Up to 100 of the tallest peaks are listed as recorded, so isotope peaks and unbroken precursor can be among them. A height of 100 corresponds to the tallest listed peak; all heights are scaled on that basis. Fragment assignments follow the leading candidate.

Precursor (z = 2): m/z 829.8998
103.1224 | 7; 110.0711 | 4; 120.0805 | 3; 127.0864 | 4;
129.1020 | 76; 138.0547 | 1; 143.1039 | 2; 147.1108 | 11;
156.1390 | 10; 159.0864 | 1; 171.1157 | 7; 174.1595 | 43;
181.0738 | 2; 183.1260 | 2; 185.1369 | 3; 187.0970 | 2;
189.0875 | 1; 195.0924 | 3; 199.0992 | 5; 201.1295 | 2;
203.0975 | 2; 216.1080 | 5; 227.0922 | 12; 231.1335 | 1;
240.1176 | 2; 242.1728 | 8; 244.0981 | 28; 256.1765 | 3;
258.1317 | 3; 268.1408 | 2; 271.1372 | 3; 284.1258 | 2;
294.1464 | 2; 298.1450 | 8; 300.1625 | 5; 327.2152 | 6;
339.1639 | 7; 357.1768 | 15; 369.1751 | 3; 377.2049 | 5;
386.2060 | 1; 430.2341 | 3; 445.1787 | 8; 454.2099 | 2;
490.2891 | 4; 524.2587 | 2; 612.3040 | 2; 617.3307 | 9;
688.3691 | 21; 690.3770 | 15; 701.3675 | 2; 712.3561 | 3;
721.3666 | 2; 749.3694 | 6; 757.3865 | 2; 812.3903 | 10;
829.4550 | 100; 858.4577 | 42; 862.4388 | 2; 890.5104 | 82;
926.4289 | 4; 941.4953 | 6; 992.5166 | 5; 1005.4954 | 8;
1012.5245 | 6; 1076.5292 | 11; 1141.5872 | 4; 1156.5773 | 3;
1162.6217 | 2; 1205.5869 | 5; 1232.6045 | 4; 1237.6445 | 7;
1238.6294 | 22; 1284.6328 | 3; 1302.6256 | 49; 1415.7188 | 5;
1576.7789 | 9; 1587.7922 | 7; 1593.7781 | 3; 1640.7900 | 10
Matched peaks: 147.1108 (y1 +K), 377.2049 (y3 +TE), 490.2891 (y4 +I), 690.3770 (y6 +AE), 858.4577 (y8 +PA), 1005.4954 (y9 +M(ox)), 1076.5292 (y10 +A), 1205.5869 (y11 +E), 1302.6256 (y12 +P), 1415.7188 (y13 +L), 244.0981 (b2 +QD), 357.1768 (b3 +L), 129.1020 (y1-H2O), 941.4953 (y9-CH4SO), 1238.6294 (y12-CH4SO), 1284.6328 (y12-H2O), 339.1639 (b3-H2O), 369.1751 (internal PAAE), 445.1787 (internal PEAM(ox))
Likeliest peptide: QDLPEAM(ox)PAAEITEK
How sure: 99%
PTMs: oxidation on M7 | Molecular formula: C70H115N17O27S | Calculated monoisotopic mass: 1657.7869 Da | Precursor error: -1.1 ppm | Matched intensity: 40% | Bonds covered: 10 of 14 | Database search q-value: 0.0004 | Measured neutral mass: 1657.785 Da

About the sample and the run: The proteins underwent trypsin digestion.